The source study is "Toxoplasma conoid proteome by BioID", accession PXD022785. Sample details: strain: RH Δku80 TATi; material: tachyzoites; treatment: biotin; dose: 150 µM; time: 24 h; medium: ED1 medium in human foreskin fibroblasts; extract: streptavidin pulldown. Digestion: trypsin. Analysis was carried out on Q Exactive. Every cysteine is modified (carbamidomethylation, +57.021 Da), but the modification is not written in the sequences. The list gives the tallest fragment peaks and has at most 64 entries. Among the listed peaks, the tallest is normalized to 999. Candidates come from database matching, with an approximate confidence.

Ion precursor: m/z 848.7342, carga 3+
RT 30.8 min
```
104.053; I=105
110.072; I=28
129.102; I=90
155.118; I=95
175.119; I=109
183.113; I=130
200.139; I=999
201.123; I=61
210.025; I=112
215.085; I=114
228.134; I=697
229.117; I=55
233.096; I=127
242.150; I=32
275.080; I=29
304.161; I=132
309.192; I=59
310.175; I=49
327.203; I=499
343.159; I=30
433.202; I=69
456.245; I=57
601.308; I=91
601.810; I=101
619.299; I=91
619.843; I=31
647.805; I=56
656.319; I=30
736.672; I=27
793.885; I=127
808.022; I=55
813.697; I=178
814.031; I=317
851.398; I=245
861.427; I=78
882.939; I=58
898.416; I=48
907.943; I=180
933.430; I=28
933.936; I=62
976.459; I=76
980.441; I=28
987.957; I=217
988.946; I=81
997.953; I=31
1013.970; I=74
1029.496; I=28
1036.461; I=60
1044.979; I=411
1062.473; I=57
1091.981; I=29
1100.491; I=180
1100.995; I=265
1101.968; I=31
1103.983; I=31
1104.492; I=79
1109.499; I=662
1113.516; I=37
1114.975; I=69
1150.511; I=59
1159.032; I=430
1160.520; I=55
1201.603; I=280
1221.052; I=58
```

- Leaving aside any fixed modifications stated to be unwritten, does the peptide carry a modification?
  None.

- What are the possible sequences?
  NLVENCLDEQQPKDELSVEER - 0.99

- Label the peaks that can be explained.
  175.12 [y1] | 183.11 [int(LS-H2O)] | 200.14 [a2] | 201.12 [int(LS)] | 228.13 [b2] | 229.12 [int(VE)] | 275.08 [int(NC)] | 304.16 [y2] | 309.19 [b3-H2O] | 310.18 [b3-NH3] | 327.20 [b3] | 343.16 [int(VEN)] | 433.20 [y3] | 456.25 [b4] | 601.31 [y10(2+)] | 601.81 [y10(2+) 13C] | 619.30 [y5] | 793.89 [y13(2+)] | 851.40 [y14(2+)] | 861.43 [y7] | 907.94 [y15(2+)] | 976.46 [y8] | 987.96 [y16(2+)] | 997.95 [b17-H2O(2+)] | 1036.46 [y17-NH3(2+)] | 1044.98 [y17(2+)] | 1100.49 [y18-H2O(2+)] | 1101.00 [y18-NH3(2+)] | 1109.50 [y18(2+)] | 1150.51 [y19-NH3(2+)] | 1159.03 [y19(2+)] | 1201.60 [y10]

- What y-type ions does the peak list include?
  y1, y2, y3, y5, y7, y8, y10, y13, y14, y15, y16, y17, y18 and y19.